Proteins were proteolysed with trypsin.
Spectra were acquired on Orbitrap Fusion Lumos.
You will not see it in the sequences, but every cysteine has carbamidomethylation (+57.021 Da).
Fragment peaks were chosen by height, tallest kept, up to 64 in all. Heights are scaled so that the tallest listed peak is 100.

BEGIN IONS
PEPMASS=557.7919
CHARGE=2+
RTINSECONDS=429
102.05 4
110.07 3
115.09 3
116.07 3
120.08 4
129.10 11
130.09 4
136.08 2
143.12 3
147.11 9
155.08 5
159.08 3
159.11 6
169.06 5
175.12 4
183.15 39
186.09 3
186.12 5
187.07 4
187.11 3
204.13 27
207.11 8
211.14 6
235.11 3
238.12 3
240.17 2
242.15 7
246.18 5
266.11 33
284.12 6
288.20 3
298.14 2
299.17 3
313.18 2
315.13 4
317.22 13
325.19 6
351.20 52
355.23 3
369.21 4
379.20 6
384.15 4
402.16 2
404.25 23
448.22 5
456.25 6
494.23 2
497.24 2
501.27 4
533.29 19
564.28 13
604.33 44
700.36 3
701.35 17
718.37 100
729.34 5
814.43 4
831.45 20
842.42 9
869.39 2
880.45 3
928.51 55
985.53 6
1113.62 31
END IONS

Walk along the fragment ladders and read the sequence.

Taking the precursor at m/z 557.7919 with its charge of 2+, we get a neutral mass of 1113.569 Da.

Reading from the C-terminal end, the y series starts at water plus a proton (19.018):
y1 147.11: +128.09 = K
y2 204.13: +57.02 = G
y3 317.22: +113.09 = L/I
y4 404.25: +87.03 = S
y5 533.29: +129.04 = E
y6 604.33: +71.04 = A
y7 718.37: +114.04 = N
y8 831.45: +113.08 = L/I
y9 928.51: +97.06 = P
y10 985.53: +57.02 = G
Remainder from the last y ion to MH+: 129.05 = E

Series: b; read from: N-terminus; start: a proton (1.007):
b? 187.07: +186.06 = possibly W, or A + D, or E + G
b? 284.12: +97.05 = P

Record: peptide EGPINAESLGK, matched; mass 1113.567 Da, calculated. Caveat: nothing in these steps tells L from I.

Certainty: 99%
Assignments: 102.05 a1, 129.10 y1-18, 130.09 y1-17, 147.11 y1, 155.08 internal GP, 159.08 a2, 169.06 b2-18, 183.15 internal PI-28, 186.09 internal NA, 186.12 y2-18, 187.07 b2, 187.11 y2-17, 204.13 y2, 211.14 internal PI, 266.11 b3-18, 284.12 b3, 299.17 internal INA, 315.13 internal NAE, 317.22 y3, 325.19 internal PIN, 379.20 b4-18, 402.16 internal NAES, 404.25 y4, 456.25 y9-17^2, 494.23 b5-17, 533.29 y5, 564.28 b6-18, 604.33 y6, 700.36 y7-18, 701.35 y7-17, 718.37 y7, 814.43 y8-17, 831.45 y8, 928.51 y9, 985.53 y10